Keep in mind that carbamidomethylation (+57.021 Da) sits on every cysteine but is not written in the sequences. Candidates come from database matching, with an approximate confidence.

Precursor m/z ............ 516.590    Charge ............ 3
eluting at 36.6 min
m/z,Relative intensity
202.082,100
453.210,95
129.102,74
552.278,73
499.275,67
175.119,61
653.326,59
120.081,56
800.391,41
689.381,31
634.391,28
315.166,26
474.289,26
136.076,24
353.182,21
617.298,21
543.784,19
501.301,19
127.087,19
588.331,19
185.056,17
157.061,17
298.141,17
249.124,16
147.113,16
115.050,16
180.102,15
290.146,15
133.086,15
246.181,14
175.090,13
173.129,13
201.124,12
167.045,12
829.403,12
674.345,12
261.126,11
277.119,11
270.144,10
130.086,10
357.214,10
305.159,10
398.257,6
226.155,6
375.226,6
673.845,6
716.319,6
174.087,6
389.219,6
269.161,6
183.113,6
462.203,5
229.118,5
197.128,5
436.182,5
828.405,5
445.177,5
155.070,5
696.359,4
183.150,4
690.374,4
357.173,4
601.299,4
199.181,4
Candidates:
  SNLM[+15.9949]GTKFTVYDR, 99%
Formula: C67H106N18O22S
Calculated monoisotopic mass: 1546.7450 Da
Protein match: Tubby-related protein 3 (TULP3, O75386)
Protein positions: 271-283
Protein's organism: Homo sapiens
Neutral mass: 1546.748 Da
Interpreted peaks: 202.082 (b2); 453.210 (y3); 552.278 (y4); 175.119 (y1); 653.326 (y5); 120.081 (Imm-F); 800.391 (y6); 315.166 (b3); 136.076 (Imm-Y); 617.298 (y10²⁺); 543.784 (y9²⁺); 185.056 (b2-NH3); 298.141 (b3-NH3); 249.124 (int FT); 290.146 (y2); 173.129 (int TV-CO); 201.124 (int TV); 261.126 (int LM[+15.9949]); 673.845 (y11²⁺); 174.087 (a2); 183.113 (int TV-H2O); 462.203 (b4); 436.182 (y3-NH3); 445.177 (b4-NH3)

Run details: Taxonomy: Homo sapiens. Proteins were proteolysed with trypsin. Fragmented using HCD.